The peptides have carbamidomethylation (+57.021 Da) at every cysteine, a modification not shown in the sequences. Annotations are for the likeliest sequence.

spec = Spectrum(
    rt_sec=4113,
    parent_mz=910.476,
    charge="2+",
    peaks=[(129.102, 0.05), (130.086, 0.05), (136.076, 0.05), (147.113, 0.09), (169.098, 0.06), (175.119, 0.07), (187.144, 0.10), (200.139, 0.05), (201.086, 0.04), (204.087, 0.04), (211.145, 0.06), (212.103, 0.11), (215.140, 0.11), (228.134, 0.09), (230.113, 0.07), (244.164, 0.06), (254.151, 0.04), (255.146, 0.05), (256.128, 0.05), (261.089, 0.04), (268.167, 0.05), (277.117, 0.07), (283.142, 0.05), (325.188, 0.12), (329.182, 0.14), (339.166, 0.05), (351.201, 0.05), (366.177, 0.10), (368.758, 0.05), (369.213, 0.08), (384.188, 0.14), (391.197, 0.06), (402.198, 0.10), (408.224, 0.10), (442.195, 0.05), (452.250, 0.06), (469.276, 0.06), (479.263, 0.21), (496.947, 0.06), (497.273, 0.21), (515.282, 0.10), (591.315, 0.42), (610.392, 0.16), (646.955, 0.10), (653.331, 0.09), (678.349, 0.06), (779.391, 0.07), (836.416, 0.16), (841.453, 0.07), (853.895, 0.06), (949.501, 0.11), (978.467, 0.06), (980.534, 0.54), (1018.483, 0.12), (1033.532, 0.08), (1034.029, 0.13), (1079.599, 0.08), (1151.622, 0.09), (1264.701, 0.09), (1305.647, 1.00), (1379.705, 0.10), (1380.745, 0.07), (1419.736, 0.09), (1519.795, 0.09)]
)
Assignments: 129.102 -> y(1)-H2O, 130.086 -> y(1)-NH3, 136.076 -> Y immonium, 147.113 -> y(1), 187.144 -> TL-CO internal, 211.145 -> LP internal, 212.103 -> b(3)-H2O, 215.140 -> TL internal, 230.113 -> b(3), 283.142 -> b(4)-H2O, 384.188 -> b(5)-H2O, 402.198 -> b(5), 497.273 -> b(6)-H2O, 515.282 -> b(6), 591.315 -> y(5), 653.331 -> y(12) 2+, 678.349 -> y(6), 779.391 -> y(7), 836.416 -> y(8), 949.501 -> y(9), 1305.647 -> y(12), 1519.795 -> y(14)
Peptide matches: {"GATATLPCVLGTSPPSYK": "99%"}
Molecular formula: C80H130N20O26S | Explained intensity: 47% | Cleavages seen: 10 of 17 | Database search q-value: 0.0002 | Protein match: Hyaluronan and proteoglycan link protein 2 (Hapln2, Q9ESM3) | Precursor neutral mass: 1818.937 Da | Residues the ladder does not order: G1-T3, P7-V9, P14-Y17

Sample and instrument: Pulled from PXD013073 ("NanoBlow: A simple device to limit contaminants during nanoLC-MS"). The specimen is from Mus musculus. Conditions of this sample: material: brain tryptic digest; dose: 100 ng peptide injected. The sample was digested using trypsin. Instrument: Q Exactive, HCD.